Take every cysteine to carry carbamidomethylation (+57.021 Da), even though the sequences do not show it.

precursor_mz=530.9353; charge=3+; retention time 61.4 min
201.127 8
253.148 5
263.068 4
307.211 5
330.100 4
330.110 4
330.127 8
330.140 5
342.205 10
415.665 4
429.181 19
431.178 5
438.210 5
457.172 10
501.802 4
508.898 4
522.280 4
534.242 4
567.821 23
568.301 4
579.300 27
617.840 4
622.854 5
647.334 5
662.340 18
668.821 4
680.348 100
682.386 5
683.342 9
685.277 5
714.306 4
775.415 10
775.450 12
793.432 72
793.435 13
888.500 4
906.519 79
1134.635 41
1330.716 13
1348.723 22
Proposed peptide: [Gln->pyro-Glu]-QMDVDILITGHTHK [99%]
Mods: cyclisation to pyroglutamate on the N-terminus
Molecular formula: C69H111N19O22S
Calculated mass: 1589.7872 Da
Error: -2.0 ppm
Share of listed intensity explained: 78%
Backbone bonds with an ion: 7 of 13
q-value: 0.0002
Precursor neutral mass: 1589.784 Da
Residues whose order the peaks leave open: Q1-M2, D3-V4, D5-I6, H11-K14
Assignments: a3 at 330.110, internal-DIL at 342.205, a4 at 429.181, b4 at 457.172, y4 at 522.280, y10^2 at 567.821, y5 at 579.300, y6-H2O at 662.340, y6 at 680.348, b6 at 685.277, y7-H2O at 775.415, y7 at 793.432, y8-H2O at 888.500, y8 at 906.519, y10 at 1134.635, y12-H2O at 1330.716, y12 at 1348.723

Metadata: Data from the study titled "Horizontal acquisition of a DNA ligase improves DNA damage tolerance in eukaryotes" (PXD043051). This sample is of Adineta vaga origin. Recorded for this sample: material: whole animal soluble protein extract. Protein digestion was performed with trypsin. Instrument | timsTOF Pro.